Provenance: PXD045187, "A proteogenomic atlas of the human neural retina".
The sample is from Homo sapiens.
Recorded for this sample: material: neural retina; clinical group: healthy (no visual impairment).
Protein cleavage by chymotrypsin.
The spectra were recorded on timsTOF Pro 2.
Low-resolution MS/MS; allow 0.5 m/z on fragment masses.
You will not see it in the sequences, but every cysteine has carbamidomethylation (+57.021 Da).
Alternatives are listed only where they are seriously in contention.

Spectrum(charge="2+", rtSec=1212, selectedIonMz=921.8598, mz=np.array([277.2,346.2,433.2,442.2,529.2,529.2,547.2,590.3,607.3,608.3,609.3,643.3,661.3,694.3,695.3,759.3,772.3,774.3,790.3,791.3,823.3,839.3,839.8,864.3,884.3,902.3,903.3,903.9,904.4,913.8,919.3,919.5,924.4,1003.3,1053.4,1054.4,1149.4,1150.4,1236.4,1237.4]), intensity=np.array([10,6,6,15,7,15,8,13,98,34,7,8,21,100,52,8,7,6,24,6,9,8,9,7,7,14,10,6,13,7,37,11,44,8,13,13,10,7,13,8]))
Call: SDETNNEETESPSQEF (prob. 0.99)
Modified residues: none | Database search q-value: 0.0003 | Protein match: Microtubule-associated protein 1B (MAP1B, P46821) | Residues: 1144-1159 | Observed mass: 1841.705 Da | Specificity: one end was not made by the enzyme | Residues whose order the peaks leave open: S1-T4, P12-F16
Annotated peaks:
  277.2 y2-H2O
  433.2 b4
  529.2 b5-H2O
  547.2 b5
  590.3 y5-NH3
  607.3 y5
  608.3 y5 13C
  643.3 b6-H2O
  661.3 b6
  694.3 y6
  695.3 y6 13C
  772.3 b7-H2O
  790.3 b7
  791.3 b7 13C
  823.3 y7
  902.3 b8-NH3
  903.3 b8-NH3 13C
  919.3 b8
  924.4 y8
  1003.3 b9-NH3
  1053.4 y9
  1149.4 b10
  1150.4 b10 13C
  1236.4 b11
  1237.4 b11 13C